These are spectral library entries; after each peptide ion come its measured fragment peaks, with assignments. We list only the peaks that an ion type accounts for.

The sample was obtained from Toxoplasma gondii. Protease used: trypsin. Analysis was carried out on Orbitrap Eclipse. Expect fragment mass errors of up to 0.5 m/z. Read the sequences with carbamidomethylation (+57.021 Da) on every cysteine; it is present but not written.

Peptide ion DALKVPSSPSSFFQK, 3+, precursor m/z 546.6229
120.11/26 [Imm-F]
129.10/44 [y1-H2O]
147.12/16 [y1]
159.11/26 [a2]
187.07/19 [b2]
272.20/14 [a3]
300.19/15 [b3]
420.89/100 [y7²⁺]
422.20/15 [y3]
428.32/16 [b4]
527.35/43 [b5]
569.46/18 [y4]
624.28/14 [b6]
656.38/43 [y5]
657.45/14 [y5 iso1]
693.47/18 [b7-H2O]
743.46/49 [y6]
744.51/19 [y6 iso1]
780.49/15 [b8-H2O]
798.47/21 [b8]
840.55/35 [y7]
841.56/18 [y7 iso1]
Probability correct: 0.99

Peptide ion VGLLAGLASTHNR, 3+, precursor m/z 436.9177
110.04/43 [Imm-H]
129.14/45 [a2]
175.19/63 [y1]
242.23/41 [a3]
270.27/27 [b3]
343.32/28 [y6²⁺]
419.23/26 [y8-H2O²⁺]
428.36/31 [y8²⁺]
464.04/62 [y9²⁺]
511.15/30 [b11²⁺]
614.35/69 [y5]
615.39/32 [y5 iso1]
685.44/100 [y6]
686.36/55 [y6 iso1]
855.52/48 [y8]
856.66/32 [y8 iso1]
926.60/28 [y9]
Probability correct: 0.99

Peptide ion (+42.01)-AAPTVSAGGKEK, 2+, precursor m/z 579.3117
185.07/9 [b2]
465.35/9 [b5-NH3]
478.54/17 [y10-H2O²⁺]
487.48/100 [y10²⁺]
513.88/7 [y11-H2O²⁺]
518.43/12 [y5]
522.84/17 [y11²⁺]
551.41/8 [b6-H2O]
589.41/16 [y6]
676.43/41 [y7]
677.33/13 [y7 iso1]
775.53/33 [y8]
876.59/31 [y9]
877.52/10 [y9 iso1]
973.69/27 [y10]
974.60/17 [y10 iso1]
Probability correct: 0.99